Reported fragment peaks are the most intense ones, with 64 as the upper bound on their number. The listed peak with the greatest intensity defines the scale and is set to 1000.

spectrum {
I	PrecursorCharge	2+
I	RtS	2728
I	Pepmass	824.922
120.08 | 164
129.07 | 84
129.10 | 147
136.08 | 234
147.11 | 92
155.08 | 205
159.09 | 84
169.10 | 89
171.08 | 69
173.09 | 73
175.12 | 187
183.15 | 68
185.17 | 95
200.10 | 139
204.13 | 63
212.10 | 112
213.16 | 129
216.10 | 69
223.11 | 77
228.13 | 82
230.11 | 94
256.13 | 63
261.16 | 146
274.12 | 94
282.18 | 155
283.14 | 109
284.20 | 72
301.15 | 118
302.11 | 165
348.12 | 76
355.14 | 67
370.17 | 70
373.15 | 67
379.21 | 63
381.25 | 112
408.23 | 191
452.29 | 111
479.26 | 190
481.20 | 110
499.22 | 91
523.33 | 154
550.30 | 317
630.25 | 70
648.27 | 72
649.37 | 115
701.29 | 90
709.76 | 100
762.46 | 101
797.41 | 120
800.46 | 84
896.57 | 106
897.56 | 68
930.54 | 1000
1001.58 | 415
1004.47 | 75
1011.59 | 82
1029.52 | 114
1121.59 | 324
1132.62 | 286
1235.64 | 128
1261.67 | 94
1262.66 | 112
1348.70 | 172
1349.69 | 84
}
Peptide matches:
  AGATSEMAPALVAAFGGK (prob. 99%)
Mods: none | Monoisotopic mass: 1647.8290 Da | Intensity explained: 66% | Bonds covered: 14 of 17 | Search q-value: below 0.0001 | Measured neutral mass: 1647.829 Da | Stretches of unproven order: A1-G2, P9-L11
Identified fragments: y10 at 930.54, y11 at 1001.58, y6 at 550.30, y12 at 1132.62, internal AT-H2O at 155.08, y4 at 408.23, y5 at 479.26, y14 at 1348.70, F immonium at 120.08, internal PAL at 282.18, internal PALVAA at 523.33, y1-H2O at 129.10, y3 at 261.16, b3 at 200.10, internal LV at 213.16, b4 at 301.15, y7 at 649.37, internal PALV at 381.25, internal GAT-H2O at 212.10, internal PALVA at 452.29, b4-H2O at 283.14, internal LV-CO at 185.17, y13 at 1261.67, internal GAT at 230.11, y1 at 147.11, b6-H2O at 499.22, b8-H2O at 701.29, internal AP at 169.10, b2 at 129.07, internal SEM at 348.12, internal AT at 173.09, internal ALV at 284.20, b7 at 648.27, b7-H2O at 630.25, b5-H2O at 370.17, y2 at 204.13

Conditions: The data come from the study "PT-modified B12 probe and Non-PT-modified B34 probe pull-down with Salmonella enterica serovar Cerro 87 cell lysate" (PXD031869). The sample under study is from Salmonella enterica subsp. enterica serovar Cerro. Conditions of this sample: strain: Cerro 87; material: cell lysate pull-down; medium: LB; treatment: PT-modified DNA probe B12 pull-down. The protease used was trypsin. Mass spectrometer: Q Exactive.